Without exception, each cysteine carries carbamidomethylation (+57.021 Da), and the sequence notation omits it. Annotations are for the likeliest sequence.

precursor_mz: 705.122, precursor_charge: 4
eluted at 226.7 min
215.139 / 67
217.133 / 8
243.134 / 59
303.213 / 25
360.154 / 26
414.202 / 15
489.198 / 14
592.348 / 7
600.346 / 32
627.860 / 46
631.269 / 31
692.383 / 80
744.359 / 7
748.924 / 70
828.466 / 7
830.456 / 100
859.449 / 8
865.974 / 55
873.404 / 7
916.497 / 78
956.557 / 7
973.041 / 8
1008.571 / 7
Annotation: 303.213 y2; 600.346 y5; 956.557 y8; 592.348 y11^2; 627.860 y12^2; 692.383 y13^2; 748.924 y14^2; 830.456 y15^2; 865.974 y16^2; 916.497 y17^2; 973.041 y18^2; 243.134 b2; 873.404 b8; 215.139 a2; 360.154 internal PFD; 489.198 internal EPFD; 631.269 internal PFDEAA
Peptide call: IEPFDEAALTAYLEAAGVKVEPAEKR
P(correct): 0.99
Modified residues: none
Theoretical neutral mass: 2816.4596 Da
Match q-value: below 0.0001
Observed mass: 2816.459 Da
Order taken from the database: I1-E2, P3-A8, A16-V18, K19-E21, P22-E24, K25-R26

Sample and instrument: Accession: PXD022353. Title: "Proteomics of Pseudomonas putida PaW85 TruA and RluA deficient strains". Species of origin: Pseudomonas putida KT2440. Cells grown in M9 glucose + casamino acids to mid-log (OD580 ~1.0); whole-cell proteome trypsin digested; label-free LC-MS/MS on Agilent 1200 nanoLC with LTQ Orbitrap XL; MaxQuant/Perseus quantification. Recorded for this sample: strain: PaW85 (KT2440 isogenic); material: whole cells; genotype: wild type; medium: M9 glucose + casamino acids; time: mid-log phase. Proteins were subjected to digestion with trypsin. Acquisition was done on LTQ Orbitrap XL.